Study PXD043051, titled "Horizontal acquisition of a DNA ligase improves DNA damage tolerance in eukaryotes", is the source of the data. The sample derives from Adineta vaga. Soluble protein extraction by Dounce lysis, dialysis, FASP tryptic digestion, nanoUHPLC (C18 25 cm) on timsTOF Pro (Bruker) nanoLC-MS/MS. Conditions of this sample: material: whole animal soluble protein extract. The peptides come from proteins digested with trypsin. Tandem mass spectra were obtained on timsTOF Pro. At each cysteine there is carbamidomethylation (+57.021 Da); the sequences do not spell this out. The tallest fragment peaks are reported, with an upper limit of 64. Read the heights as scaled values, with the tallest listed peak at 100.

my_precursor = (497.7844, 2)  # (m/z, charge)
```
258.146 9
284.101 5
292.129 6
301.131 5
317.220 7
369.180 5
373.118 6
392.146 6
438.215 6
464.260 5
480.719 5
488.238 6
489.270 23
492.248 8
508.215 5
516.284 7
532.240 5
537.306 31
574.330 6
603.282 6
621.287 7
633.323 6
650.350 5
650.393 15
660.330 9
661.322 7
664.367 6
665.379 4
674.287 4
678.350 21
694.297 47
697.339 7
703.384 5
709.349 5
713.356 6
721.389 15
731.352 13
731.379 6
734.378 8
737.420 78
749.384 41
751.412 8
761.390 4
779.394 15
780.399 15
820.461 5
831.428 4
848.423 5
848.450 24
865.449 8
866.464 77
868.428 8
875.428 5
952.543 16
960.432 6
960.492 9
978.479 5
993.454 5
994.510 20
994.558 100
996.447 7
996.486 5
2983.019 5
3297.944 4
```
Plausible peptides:
1) KESIGYAVK: 99%
Mods: none; Elemental formula: C45H75N11O14; Precursor mass error: +4.8 ppm; Backbone bonds with an ion: 7 of 8; Precursor neutral mass: 993.554 Da; Stretches of unproven order: G5-Y6
Explained peaks: prec at 994.558, y7 at 737.420, y8 at 866.464, b7 at 749.384, y5 at 537.306, b8 at 848.450, prec-NH3(2+) at 489.270, b6 at 678.350, a7 at 721.389, y6 at 650.393, b2 at 258.146, b6-H2O at 660.330, b6-NH3 at 661.322, y3 at 317.220, int GYA at 292.129, b7-H2O at 731.379, a8 at 820.461, a6 at 650.350, b8-NH3 at 831.428